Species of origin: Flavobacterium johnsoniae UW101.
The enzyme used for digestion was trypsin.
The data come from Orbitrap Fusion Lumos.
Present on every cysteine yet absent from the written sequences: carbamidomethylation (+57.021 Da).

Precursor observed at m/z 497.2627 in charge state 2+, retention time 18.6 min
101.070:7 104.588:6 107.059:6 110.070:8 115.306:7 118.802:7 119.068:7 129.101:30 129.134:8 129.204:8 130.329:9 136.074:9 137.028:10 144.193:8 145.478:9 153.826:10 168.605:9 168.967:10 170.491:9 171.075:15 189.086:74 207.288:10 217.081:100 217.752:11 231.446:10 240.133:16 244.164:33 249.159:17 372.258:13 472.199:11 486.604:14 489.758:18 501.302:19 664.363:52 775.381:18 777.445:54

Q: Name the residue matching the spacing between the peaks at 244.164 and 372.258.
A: gap=128.094; residue=lysine (K); residue mass=128.095

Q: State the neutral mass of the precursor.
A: Neutral mass: 992.511 Da; formula: (m/z − 1.00728) × 2.

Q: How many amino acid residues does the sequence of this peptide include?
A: 8 amino acid residues.

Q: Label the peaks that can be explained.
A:
ion	m/z
y2	244.164
y3	372.258
y4	501.302
y5	664.363
y6	777.445
b2	217.081
y1-H2O	129.101
a2	189.086
imm(Y)	136.074

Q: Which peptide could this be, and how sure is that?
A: SEIYQ[Deamidated]KPK
How sure: near certain

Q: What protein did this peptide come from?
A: prolyl oligopeptidase (Fjoh_1313, A5FKD2), residues 416 to 423.

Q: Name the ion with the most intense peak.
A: mz=217.081; ion=b2; description=the first 2 residues (SE), charge 1+